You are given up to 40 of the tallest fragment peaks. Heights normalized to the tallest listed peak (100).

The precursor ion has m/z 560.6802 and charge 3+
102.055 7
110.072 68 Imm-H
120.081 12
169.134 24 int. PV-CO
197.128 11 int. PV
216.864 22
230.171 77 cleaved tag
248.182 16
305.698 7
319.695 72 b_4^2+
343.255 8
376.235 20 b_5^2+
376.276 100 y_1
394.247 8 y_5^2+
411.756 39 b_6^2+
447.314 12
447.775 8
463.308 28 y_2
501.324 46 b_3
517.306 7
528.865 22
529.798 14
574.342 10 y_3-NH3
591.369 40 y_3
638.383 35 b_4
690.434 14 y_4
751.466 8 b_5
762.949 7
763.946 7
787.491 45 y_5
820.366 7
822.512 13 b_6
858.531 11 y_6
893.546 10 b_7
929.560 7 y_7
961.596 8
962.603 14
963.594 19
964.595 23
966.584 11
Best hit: (+229.16)-SLAHLAAPVQSK(+229.16)
Confidence: 99%
Other possibilities: n/a
Modifications: a TMT 6/10/11-plex tag on the N-terminus and a TMT 6/10/11-plex tag on K12; Mass error: +3.1 ppm; Explained intensity: 75%; Backbone bonds with an ion: 9 of 11; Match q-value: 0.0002; Source protein: Golgin subfamily A member 2 (Golga2, Q62839); Residues: 763-774; Measured neutral mass: 1679.019 Da

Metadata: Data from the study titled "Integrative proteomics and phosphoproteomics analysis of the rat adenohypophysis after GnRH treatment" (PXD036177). The sample was obtained from Rattus norvegicus. Recorded for this sample: material: adenohypophysis; multiplexed conditions: negative control and GnRH (gonadorelin) treated. The proteins underwent trypsin digestion. MS2 spectra: HCD, acquired on Q Exactive HF.